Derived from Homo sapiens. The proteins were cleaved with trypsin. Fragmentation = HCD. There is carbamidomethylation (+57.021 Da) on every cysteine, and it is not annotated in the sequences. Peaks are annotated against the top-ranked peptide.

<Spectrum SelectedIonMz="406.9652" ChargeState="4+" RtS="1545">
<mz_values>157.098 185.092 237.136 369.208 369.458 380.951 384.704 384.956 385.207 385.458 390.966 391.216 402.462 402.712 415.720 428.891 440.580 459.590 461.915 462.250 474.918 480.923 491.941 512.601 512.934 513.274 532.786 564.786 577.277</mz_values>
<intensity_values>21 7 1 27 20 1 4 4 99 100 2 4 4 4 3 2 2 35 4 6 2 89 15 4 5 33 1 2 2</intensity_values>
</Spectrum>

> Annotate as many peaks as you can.
a2 at 157.098; b2 at 185.092; y14++++ at 385.207; y14++++ isotope at 385.458; prec-CH4SO++++ at 390.966; prec-H2O++++ at 402.462; prec-NH3++++ at 402.712; y7++ at 415.720; y11+++ at 428.891; y12+++ at 461.915; y12+++ isotope at 462.250; y13+++ at 480.923; y14+++ at 513.274; y10-CH4SO++ at 532.786; y10++ at 564.786; y5 at 577.277

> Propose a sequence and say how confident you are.
SPGVRPSNPRPGTM[Oxidation]R
Confidence: 99%
Other possibilities: nothing close